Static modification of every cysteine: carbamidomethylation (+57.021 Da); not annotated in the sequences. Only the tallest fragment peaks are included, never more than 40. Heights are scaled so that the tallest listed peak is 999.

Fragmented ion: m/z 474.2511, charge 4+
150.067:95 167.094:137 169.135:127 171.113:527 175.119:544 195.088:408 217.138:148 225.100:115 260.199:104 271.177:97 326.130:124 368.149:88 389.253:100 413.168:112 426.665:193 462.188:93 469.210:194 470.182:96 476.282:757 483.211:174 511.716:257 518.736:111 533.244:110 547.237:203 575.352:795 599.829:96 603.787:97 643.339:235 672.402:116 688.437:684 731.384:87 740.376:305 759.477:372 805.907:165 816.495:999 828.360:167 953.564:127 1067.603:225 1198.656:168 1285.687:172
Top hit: IGIMGHSMGGHGALVSTLR, 0.99
PTMs: none
Molecular formula: C80H136N26O23S2
Precursor mass error: +2.1 ppm
Source protein: S-formylglutathione hydrolase (A0A8R2AJN6)
Position in protein: 148-166
Species: Bombyx mori
Observed mass: 1892.975 Da
Residues the ladder does not order: I1-G2, G5-H6, T17-L18
Matched peaks: 167.094 internal-GH-CO, 171.113 b2, 175.119 y1, 195.088 internal-GH, 225.100 internal-HS, 271.177 y2-NH3, 326.130 internal-MGH, 389.253 y3, 476.282 y4, 575.352 y5, 599.829 y12²⁺, 603.787 b13²⁺, 643.339 y13²⁺, 688.437 y6, 731.384 y15-H2O²⁺, 740.376 y15²⁺, 759.477 y7, 805.907 y16²⁺, 816.495 y8, 953.564 y9, 1067.603 y11, 1198.656 y12, 1285.687 y13

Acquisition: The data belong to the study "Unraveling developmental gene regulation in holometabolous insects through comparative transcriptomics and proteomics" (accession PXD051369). The sample material stems from Bombyx mori. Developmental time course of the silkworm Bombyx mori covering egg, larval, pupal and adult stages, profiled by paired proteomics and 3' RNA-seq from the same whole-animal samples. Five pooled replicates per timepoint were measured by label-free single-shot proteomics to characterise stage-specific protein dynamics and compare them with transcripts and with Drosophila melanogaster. The sample: material: whole animal; time: egg, freshly laid (white); stage: egg. Enzyme: trypsin. Mass spectrometer: Orbitrap Exploris 480. Fragmentation method: HCD.